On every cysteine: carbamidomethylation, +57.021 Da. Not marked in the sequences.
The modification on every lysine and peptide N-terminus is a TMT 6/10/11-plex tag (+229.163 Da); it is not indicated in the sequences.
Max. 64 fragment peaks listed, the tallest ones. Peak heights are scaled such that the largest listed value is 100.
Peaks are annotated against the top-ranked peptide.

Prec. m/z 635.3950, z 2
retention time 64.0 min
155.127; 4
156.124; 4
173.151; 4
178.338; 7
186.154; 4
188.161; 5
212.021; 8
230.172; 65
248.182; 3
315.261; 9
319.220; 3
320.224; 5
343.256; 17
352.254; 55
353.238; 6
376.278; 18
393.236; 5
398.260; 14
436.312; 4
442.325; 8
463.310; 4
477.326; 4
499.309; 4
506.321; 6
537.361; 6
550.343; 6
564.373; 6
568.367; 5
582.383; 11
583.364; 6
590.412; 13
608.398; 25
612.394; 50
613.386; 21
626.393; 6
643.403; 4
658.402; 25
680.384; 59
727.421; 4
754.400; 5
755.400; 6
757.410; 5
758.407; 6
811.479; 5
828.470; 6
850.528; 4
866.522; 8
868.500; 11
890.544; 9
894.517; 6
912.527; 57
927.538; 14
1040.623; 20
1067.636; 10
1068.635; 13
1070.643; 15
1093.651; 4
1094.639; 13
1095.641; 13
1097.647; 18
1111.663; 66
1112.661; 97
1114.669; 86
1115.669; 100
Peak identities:
ion	m/z
cleaved tag	230.172
b4	680.384
y1	376.278
b1	343.256
y6	927.538
y3	590.412
a1	315.261
b2	442.325
a6	866.522
b6	894.517
prec-H2O++	626.393
y5	828.470
y2	477.326
y4	727.421
Best candidate: LVTDLTK plus a sodium ion in place of a proton (+21.982 Da), site not determined
Estimated confidence: 40%
Measured neutral mass: 1268.775 Da

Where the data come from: The study covers Homo sapiens and Rattus norvegicus. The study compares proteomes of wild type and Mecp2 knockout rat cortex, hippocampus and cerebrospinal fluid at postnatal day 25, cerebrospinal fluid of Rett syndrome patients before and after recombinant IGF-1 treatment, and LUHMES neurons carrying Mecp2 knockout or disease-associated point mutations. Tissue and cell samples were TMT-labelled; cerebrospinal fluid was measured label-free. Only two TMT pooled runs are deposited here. Cleaved with trypsin. The instrument in this experiment was Orbitrap Fusion Lumos; ions were fragmented by HCD.